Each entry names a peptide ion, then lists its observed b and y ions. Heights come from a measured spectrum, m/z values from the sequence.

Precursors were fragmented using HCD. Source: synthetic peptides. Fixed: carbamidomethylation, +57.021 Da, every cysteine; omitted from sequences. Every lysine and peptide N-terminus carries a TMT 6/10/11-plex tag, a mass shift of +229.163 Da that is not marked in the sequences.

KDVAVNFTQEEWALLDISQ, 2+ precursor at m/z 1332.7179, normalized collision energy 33
147.076 4 y1
234.108 11 y2
347.193 1 y3
462.219 1 y4
575.304 2 y5
587.428 5 b1
688.388 2 y6
702.455 13 b2
731.427 11 b9++
795.948 28 b10++
801.523 6 b3
860.470 92 b11++
872.561 8 b4
945.504 3 y8
953.509 50 b12++
971.629 13 b5
989.028 100 b13++
1045.570 36 b14++
1085.672 7 b6
1102.112 7 b15++
1159.625 43 b16++
1216.167 2 b17++
1232.740 7 b7
1259.683 2 b18++
1333.788 4 b8
1461.847 4 b9
1590.889 2 b10
1719.932 2 b11

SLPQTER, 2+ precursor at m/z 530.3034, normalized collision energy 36
175.119 100 y1
317.202 33 b1
430.286 98 b2
527.339 6 b3
630.321 47 y5
655.398 44 b4
743.405 22 y6
756.445 31 b5
885.488 34 b6

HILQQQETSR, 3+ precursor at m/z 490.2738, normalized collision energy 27
175.119 9 y1
184.118 2 b1++
240.660 15 b2++
262.151 9 y2
297.202 30 b3++
310.654 7 y5++
361.232 98 b4++
363.199 36 y3
367.229 60 b1
374.683 7 y6++
425.261 50 b5++
438.712 21 y7++
480.313 100 b2
489.290 44 b6++
492.241 72 y4
495.254 9 y8++
553.811 10 b7++
593.397 92 b3
620.300 74 y5
721.456 34 b4
748.358 65 y6
849.514 8 b5
876.417 28 y7
989.501 2 y8

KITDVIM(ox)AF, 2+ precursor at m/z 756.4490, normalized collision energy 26
166.086 2 y1
237.123 3 y2
384.159 15 y3
458.797 32 b4++
497.243 4 y4
508.331 23 b5++
564.873 49 b6++
587.428 4 b1
596.311 1 y5
638.391 100 b7++
673.910 81 b8++
700.512 3 b2
801.560 2 b3
916.587 11 b4
1015.655 15 b5
1128.739 24 b6
1275.775 2 b7